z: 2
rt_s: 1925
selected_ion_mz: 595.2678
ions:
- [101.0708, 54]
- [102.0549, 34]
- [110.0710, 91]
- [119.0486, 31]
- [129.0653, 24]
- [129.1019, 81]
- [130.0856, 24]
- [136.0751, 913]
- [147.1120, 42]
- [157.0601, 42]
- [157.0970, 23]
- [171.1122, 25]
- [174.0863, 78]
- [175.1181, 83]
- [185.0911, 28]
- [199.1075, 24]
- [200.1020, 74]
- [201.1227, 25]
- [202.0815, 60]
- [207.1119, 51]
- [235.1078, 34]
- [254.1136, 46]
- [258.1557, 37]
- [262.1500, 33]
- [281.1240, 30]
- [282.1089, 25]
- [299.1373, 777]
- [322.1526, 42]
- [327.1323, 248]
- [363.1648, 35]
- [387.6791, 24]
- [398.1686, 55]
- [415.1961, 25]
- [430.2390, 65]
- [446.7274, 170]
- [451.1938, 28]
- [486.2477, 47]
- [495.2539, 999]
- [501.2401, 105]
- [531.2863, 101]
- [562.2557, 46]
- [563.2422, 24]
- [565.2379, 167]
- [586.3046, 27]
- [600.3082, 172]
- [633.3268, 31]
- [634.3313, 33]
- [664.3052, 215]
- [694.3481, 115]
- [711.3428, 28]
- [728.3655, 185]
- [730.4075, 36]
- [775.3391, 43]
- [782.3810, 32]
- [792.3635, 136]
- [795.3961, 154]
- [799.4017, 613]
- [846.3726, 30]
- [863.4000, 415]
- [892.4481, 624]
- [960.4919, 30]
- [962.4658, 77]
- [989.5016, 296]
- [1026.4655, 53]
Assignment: YYAQVNEM(+15.99)R
Conf.: very high, 99%
Chemical formula: C51H76N14O17S; Theoretical neutral mass: 1188.5234 Da; Mass error: -1.9 ppm; Protein match: Coproporphyrinogen-III oxidase (VC_0116, Q9KVM5); Taxon: Vibrio cholerae
Peak labels: 136.08 = imm Y, 299.14 = a2+, 799.40 = y7-CH4SO+, 863.40 = y7+, 327.13 = b2+, 664.31 = y5+, 728.37 = y6-CH4SO+, 600.31 = y5-CH4SO+, 565.24 = y4+, 792.36 = y6+, 501.24 = y4-CH4SO+, 175.12 = y1+, 962.47 = y8-CH4SO+, 398.17 = b3+, 101.07 = imm Q, 1026.47 = y8+, 775.34 = y6-NH3+, 322.15 = y2+, 258.16 = y2-CH4SO+, 363.16 = internal-YAQ, 102.05 = imm E, 846.37 = y7-NH3+, 451.19 = y3+, 387.68 = y6-H2O++

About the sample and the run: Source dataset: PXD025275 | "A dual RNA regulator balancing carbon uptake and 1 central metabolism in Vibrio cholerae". Sample: Vibrio cholerae O1 biovar El Tor str. N16961. Co-immunoprecipitation proteomics to identify proteins binding the small protein VcdP in Vibrio cholerae. Wild-type cells carrying an empty vector control or a SPA-tagged VcdP over-expression plasmid were pulled down with anti-FLAG antibody, in three replicates each. Experimental condition: material: cell lysate immunoprecipitate; genotype: wild type with SPA-tagged vcdP over-expression plasmid; treatment: anti-FLAG pull-down; medium: LB; time: mid-log phase. The peptides come from proteins digested with trypsin. These are HCD spectra acquired on Q Exactive Plus.